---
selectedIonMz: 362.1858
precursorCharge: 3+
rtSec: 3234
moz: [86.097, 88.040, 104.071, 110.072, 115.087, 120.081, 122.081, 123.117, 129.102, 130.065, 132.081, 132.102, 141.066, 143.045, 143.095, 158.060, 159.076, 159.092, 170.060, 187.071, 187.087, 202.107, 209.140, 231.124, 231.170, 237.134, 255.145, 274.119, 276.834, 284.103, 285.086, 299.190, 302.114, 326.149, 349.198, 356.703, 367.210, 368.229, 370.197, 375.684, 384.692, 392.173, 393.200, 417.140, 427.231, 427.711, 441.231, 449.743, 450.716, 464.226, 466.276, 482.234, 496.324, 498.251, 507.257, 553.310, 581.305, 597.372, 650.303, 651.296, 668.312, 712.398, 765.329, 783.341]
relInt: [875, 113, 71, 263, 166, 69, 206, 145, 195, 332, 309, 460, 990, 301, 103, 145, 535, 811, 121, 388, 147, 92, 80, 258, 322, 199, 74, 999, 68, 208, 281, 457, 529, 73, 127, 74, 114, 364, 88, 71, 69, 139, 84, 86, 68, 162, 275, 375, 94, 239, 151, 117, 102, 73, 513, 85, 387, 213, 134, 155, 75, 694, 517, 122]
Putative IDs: {"ADWDTKHVL": 0.99}
Chemical formula: C49H73N13O15
Calculated mass: 1083.5349 Da
Matched intensity: 58%
Backbone bonds with an ion: 8 of 8
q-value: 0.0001
Residues the ladder does not order: none
Marked peaks: {"132.102": "y1", "231.170": "y2", "368.229": "y3", "496.324": "y4", "597.372": "y5", "299.190": "y5(2+)", "712.398": "y6", "356.703": "y6(2+)", "449.743": "y7(2+)", "507.257": "y8(2+)", "187.071": "b2", "441.231": "y7-17(2+)", "498.251": "y8-18(2+)", "159.076": "a2", "209.140": "int(HV-28)", "237.134": "int(HV)", "274.119": "int(DW-28)", "302.114": "int(DW)", "349.198": "int(TKH-18)", "367.210": "int(TKH)", "417.140": "int(DWD)", "466.276": "int(TKHV)", "482.234": "int(DTKH)", "86.097": "L/I immonium", "88.040": "D immonium", "110.072": "H immonium", "159.092": "W immonium"}

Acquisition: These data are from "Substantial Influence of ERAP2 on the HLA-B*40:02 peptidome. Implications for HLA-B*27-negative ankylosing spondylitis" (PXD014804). The sample was taken from Homo sapiens. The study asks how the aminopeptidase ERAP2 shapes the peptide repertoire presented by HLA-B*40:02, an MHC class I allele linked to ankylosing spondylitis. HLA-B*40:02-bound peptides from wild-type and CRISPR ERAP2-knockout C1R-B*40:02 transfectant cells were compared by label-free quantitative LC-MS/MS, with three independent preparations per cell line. Sample conditions: strain: HMy2.C1R transfected with HLA-B*40:02; material: B lymphoblastoid cells; extract: HLA class I-bound peptides (W6/32 immunoaffinity, acid elution). Digestion protocol: none (no protease). Tandem mass spectra were obtained on Q Exactive by means of HCD fragmentation.